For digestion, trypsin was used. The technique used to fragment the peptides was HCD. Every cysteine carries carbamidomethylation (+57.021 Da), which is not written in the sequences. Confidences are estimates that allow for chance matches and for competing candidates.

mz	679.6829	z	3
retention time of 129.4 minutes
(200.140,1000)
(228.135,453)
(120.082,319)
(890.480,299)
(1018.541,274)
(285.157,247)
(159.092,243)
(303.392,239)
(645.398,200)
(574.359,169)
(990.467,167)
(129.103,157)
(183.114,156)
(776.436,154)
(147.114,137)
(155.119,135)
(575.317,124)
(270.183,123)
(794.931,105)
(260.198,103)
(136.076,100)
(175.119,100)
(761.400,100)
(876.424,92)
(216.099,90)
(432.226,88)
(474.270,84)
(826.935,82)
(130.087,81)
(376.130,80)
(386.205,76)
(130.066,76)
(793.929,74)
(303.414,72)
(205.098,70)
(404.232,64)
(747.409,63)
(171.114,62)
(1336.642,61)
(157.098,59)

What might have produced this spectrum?
NIGFVGLGNM(+15.99)GANMASNLIK
Confidence: firm, 99%

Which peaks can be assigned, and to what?
147.114 (y1), 260.198 (y2), 574.359 (y5), 645.398 (y6), 776.436 (y7), 890.480 (y8), 1018.541 (y10), 1336.642 (y13), 228.135 (b2), 285.157 (b3), 432.226 (b4), 129.103 (y1-H2O), 130.087 (y1-NH3), 200.140 (a2), 404.232 (a4), 157.098 (internal VG), 171.114 (internal IG), 205.098 (internal GF), 270.183 (internal VGL), 376.130 (internal GNM(+15.99)G), 386.205 (internal ASNL), 120.082 (imm F)

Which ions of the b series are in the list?
b2, b3 and b4.

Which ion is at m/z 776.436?
Ion y7 is the peak at m/z 776.436: the last 7 residues (MASNLIK), charge 1+.

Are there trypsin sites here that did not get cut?
It has none.